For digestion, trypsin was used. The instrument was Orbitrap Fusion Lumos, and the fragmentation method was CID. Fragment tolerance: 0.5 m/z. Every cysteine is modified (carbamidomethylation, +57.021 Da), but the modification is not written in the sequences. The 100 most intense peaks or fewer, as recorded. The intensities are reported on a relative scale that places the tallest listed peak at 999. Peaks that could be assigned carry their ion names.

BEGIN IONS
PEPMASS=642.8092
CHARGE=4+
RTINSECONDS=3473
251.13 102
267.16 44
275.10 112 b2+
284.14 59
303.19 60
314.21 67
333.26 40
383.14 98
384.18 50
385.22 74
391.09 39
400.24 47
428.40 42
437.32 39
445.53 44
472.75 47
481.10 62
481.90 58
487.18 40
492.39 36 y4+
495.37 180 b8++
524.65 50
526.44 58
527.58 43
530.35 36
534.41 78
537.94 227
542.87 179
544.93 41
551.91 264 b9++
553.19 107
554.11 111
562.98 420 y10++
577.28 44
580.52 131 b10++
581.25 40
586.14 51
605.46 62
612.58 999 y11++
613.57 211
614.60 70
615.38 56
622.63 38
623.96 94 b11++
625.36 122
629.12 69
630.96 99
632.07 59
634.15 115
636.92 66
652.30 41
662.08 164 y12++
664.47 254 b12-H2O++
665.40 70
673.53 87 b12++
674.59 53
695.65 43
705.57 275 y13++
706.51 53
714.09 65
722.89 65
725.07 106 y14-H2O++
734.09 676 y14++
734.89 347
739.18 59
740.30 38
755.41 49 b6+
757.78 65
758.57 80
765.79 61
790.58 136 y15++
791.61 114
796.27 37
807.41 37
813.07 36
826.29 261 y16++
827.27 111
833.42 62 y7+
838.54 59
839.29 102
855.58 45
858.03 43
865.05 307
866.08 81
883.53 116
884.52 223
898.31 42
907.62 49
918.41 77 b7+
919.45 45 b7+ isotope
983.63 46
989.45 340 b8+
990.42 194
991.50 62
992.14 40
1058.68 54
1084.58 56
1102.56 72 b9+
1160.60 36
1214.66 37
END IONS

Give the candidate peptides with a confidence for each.
NCDDHLYAIGSVVGPHPFPSMVR (99%)

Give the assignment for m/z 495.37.
Peak at m/z 495.37, assigned b8++: the first 8 residues (NCDDHLYA), charge 2+.

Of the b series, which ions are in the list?
b2, b6, b7, b8, b9, b10, b11 and b12.

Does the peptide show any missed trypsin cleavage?
Missed sites: 0.